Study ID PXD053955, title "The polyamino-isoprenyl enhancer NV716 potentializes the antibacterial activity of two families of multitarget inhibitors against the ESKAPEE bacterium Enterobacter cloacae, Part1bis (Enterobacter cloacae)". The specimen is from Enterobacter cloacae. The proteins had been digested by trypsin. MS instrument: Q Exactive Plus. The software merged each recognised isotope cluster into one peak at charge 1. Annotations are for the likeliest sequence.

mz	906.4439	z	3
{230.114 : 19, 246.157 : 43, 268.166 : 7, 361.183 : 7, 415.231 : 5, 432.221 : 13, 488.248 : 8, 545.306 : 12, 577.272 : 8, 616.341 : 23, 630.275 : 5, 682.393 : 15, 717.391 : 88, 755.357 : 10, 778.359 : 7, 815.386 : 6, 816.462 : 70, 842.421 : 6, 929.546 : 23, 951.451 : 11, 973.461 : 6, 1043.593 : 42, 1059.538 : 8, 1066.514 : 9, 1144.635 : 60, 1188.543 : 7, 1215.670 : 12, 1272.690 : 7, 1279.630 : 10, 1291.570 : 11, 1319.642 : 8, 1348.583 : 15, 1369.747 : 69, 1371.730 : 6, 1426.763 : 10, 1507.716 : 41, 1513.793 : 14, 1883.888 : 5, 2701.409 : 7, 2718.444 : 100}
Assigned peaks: 230.114 is b2; 246.157 is y2; 268.166 is internal PAV; 361.183 is y3; 415.231 is b4; 432.221 is y4; 545.306 is y5; 616.341 is y6; 630.275 is internal PAVC[+57.0215]MA; 682.393 is b7; 717.391 is y7; 816.462 is y8; 842.421 is b8; 929.546 is y9; 951.451 is b19++; 973.461 is b9; 1043.593 is y10; 1144.635 is y11; 1215.670 is y12; 1272.690 is y13; 1291.570 is b12; 1348.583 is b13; 1369.747 is y14; 1426.763 is y15; 1513.793 is y16
Sequence: TQGKPAVC[+57.0215]MAC[+57.0215]SGPGATNLVTAIADAR
Estimated confidence: 99%
Could also be: none found
Formula: C111H189N35O38S3 | Calculated monoisotopic mass: 2716.3095 Da | Error: +0.1 ppm | Intensity explained: 71% | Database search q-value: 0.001 | Observed mass: 2716.310 Da | Order not shown by the fragments: T1-Q2, G3-K4, P5-V7, A10-C11, A26-R27